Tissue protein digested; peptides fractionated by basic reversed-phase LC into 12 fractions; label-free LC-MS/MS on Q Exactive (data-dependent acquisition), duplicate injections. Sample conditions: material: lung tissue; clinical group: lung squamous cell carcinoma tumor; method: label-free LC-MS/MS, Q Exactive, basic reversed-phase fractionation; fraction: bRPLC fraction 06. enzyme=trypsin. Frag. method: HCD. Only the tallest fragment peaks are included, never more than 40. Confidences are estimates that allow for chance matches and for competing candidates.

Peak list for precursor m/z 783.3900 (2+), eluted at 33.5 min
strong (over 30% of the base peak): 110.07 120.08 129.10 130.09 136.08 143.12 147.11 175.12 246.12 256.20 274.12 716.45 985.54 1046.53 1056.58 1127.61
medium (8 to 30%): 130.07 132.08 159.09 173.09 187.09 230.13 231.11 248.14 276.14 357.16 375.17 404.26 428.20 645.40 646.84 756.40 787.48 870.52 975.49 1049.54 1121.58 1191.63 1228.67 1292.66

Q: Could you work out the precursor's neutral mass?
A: The value is 1564.765 Da, the product of (m/z − 1.00728) and 2.

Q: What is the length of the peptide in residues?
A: Residue count: 14.

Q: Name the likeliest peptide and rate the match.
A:
1. SWTAADM[+15.9949]AAQITKR	99%

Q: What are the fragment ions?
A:
y1 175.12
y3 404.26
y5 645.40
y6 716.45
y7 787.48
y9 1049.54
y11 1191.63
y12 1292.66
y12^2 646.84
b2 274.12
b3 375.17
y8-64 870.52
y9-64 985.54
y10-64 1056.58
y11-64 1127.61
y12-64 1228.67
b3-18 357.16
b4-18 428.20
a2 246.12
imm. W 159.09

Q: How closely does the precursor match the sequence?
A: m/z (calc) = 783.3907; error = -0.8 ppm.